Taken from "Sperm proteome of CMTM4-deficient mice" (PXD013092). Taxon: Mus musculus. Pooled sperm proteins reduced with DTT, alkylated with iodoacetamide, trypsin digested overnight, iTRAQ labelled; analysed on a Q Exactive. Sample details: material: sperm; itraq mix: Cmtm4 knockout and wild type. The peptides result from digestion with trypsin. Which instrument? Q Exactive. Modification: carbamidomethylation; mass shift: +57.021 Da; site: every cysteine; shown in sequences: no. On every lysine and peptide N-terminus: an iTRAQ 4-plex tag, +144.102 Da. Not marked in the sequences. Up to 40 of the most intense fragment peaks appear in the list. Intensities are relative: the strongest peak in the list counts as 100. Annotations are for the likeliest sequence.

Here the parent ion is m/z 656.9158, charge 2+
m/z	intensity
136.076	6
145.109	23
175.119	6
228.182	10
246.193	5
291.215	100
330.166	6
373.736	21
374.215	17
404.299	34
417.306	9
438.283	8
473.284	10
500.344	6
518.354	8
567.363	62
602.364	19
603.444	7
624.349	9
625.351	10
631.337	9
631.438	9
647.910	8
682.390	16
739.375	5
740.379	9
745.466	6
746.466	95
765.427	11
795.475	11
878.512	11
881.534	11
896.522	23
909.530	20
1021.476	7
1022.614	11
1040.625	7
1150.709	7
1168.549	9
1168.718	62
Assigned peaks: 291.215 = y1 +K, 404.299 = y2 +L, 567.363 = y3 +Y, 682.390 = y4 +D, 795.475 = y5 +L, 896.522 = y6 +T, 417.306 = b1 +K, 518.354 = b2 +T, 631.438 = b3 +L, 746.466 = b4 +D, 373.736 = b4++, 909.530 = b5 +Y, 1022.614 = b6 +L, 878.512 = y6-H2O, 500.344 = b2-H2O, 603.444 = a3, 881.534 = a5, 647.910 = parent-H2O++, 330.166 = int(TLD), 136.076 = imm. Y, 145.109 = whole tag
Likeliest peptide: KTLDYLK (85%); or KTLDYIK (10%)
Modifications: only the fixed ones
Elemental formula: C53[13C]9H105N12[15N]3O15
Theoretical neutral mass: 1311.8128 Da
Precursor error: +3.3 ppm
Backbone bonds with an ion: 6 of 6